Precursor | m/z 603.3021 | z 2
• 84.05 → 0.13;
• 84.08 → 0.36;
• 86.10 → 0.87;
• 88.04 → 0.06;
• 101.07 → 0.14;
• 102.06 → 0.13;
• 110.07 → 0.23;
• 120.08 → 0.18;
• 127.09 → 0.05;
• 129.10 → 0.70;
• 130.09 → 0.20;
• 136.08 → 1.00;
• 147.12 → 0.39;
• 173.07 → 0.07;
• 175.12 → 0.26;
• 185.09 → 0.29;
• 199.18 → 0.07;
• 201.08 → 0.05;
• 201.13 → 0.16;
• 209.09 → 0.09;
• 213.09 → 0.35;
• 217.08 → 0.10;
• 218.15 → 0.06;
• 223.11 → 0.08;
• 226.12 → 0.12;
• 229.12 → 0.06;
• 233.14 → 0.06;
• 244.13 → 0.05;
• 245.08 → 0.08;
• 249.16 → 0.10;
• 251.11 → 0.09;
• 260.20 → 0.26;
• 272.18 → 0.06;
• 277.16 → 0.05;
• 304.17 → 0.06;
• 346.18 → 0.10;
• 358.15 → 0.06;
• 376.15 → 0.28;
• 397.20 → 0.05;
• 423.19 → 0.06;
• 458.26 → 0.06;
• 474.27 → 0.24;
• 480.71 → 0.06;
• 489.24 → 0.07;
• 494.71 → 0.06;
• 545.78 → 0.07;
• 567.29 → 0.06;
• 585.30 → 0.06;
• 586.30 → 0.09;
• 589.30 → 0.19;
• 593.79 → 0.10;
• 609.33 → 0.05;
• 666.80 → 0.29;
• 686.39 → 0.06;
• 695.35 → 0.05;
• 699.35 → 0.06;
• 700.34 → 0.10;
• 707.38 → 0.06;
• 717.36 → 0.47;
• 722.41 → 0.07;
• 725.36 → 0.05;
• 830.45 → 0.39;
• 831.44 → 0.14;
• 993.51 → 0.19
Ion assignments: 175.12: y1, 304.17: y2, 474.27: y4, 589.30: y5, 717.36: y6, 830.45: y7, 993.51: y8, 545.78: y9^2, 213.09: b2, 376.15: b3, 489.24: b4, 699.35: y6-18, 700.34: y6-17, 88.04: a1, 185.09: a2, 249.16: internal YL-28, 277.16: internal YL, 84.05: imm E-18, 86.10: imm L/I, 101.07: imm Q, 102.06: imm E, 136.08: imm Y
First choice: DPYLQDGIER
Conf.: 0.99
Elemental formula: C52H80N14O19
Calculated mass: 1204.5724 Da
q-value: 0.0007
Protein: C-terminal-binding protein 2 (CTBP2, P56545)
Residues: 210-219
Taxon: Homo sapiens
Specificity: one end was not made by the enzyme
Order not fixed by the main ion series: G7-I8

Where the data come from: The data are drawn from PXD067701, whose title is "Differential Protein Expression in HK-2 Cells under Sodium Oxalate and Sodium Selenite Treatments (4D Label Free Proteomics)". The sample analysed here came from Homo sapiens. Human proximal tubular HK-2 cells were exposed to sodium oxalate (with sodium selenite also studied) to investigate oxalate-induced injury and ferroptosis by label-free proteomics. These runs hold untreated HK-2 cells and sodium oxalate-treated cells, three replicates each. Enzyme used for proteolysis: trypsin. The fragmentation method was HCD, and the measurements were made on Q Exactive.